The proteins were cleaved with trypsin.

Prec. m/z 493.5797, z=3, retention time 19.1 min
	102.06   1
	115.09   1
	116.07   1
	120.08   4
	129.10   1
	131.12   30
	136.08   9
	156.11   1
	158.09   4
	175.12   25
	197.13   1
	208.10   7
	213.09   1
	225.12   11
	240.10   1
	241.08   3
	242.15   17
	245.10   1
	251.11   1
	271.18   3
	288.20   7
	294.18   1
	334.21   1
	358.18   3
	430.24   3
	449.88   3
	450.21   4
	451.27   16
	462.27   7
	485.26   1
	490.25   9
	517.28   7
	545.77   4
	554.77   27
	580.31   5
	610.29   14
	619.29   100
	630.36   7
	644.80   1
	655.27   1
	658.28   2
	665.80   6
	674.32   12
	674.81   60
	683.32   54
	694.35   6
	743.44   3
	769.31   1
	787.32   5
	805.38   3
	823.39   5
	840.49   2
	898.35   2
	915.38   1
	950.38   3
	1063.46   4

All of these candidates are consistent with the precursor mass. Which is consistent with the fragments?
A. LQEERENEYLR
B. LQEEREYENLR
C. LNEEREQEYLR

Which one? A, LQEERENEYLR. Matched b and y ions: 12 for A, 9 for B and 6 for C.

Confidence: near certain, 99%
Fragment matches:
m/z 102.06: E immonium
m/z 136.08: Y immonium
m/z 158.09: y1-17
m/z 175.12: y1
m/z 225.12: b2-17
m/z 242.15: b2
m/z 271.18: y2-17
m/z 288.20: y2
m/z 450.21: b7^2
m/z 451.27: y3
m/z 490.25: y7^2
m/z 545.77: y8-18^2
m/z 554.77: y8^2
m/z 580.31: y4
m/z 610.29: y9-18^2
m/z 619.29: y9^2
m/z 674.32: y10-18^2
m/z 674.81: y10-17^2
m/z 683.32: y10^2
m/z 694.35: y5
m/z 805.38: y6-18
m/z 823.39: y6